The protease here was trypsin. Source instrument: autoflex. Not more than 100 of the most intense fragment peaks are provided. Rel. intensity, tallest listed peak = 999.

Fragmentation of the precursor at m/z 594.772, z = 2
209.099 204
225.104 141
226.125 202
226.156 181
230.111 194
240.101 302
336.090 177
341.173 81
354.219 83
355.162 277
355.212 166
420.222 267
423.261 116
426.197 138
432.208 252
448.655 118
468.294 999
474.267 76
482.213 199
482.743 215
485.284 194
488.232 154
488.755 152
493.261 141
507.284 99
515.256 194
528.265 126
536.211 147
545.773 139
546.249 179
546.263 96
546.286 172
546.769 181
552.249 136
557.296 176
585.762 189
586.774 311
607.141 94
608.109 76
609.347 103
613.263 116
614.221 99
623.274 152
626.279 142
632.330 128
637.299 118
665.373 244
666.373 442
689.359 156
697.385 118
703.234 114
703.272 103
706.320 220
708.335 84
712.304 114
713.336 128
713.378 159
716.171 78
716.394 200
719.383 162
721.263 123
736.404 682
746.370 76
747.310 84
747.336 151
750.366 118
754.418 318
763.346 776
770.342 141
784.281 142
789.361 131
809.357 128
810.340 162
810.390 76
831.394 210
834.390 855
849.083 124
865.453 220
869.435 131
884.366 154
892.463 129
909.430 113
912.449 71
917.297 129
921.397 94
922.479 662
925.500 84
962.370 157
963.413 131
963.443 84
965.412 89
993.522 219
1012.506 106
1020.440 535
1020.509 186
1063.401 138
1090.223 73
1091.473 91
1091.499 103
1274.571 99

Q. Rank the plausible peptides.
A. PAGEAGAS[+79.9663]PPVR - 99%

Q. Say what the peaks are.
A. 468.29 = y4, 706.32 = y6, 763.35 = y7, 834.39 = y8, 963.44 = y9, 482.21 = y9^2, 1020.44 = y10, 1091.50 = y11, 546.25 = y11^2, 355.16 = b4, 426.20 = b5, 721.26 = b8, 354.22 = y3-17, 665.37 = y7-98, 736.40 = y8-98, 865.45 = y9-98, 922.48 = y10-98, 993.52 = y11-98, 623.27 = b8-98, 703.23 = b8-18, 585.76 = precursor-18^2